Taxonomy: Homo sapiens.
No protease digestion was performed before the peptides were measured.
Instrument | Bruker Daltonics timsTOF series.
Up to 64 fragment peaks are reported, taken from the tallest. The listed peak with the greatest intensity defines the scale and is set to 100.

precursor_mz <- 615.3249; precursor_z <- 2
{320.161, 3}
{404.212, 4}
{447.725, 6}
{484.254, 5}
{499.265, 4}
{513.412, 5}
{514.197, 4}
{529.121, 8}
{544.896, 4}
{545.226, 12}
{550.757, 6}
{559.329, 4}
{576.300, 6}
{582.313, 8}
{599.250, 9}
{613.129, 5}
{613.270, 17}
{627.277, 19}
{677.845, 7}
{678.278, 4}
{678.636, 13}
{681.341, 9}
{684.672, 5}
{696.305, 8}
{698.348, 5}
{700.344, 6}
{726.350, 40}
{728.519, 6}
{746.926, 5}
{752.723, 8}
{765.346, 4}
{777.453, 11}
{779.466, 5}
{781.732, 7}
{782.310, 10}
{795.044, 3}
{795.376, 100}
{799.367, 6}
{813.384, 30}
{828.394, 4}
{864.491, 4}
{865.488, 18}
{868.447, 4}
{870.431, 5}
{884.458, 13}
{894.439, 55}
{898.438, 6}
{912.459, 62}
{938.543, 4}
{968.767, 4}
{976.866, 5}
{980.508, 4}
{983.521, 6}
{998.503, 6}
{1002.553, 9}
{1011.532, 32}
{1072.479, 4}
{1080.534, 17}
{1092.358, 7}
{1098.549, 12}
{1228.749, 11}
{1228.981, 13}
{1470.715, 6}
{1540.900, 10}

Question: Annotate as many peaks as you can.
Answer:
627.277,b5
726.350,b6
813.384,b7
912.459,b8
1011.532,b9
1098.549,b10
795.376,b7-18
894.439,b8-18
447.725,b8-18^2+
1080.534,b10-18
698.348,a6
884.458,a8
983.521,a9
514.197,HFDN internal

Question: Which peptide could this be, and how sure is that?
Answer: IHFDNVSVVSL 0.99

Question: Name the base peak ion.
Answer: Ion b7-18 is the peak at m/z 795.376: the first 7 residues (IHFDNVS), charge 1+ after loss of water.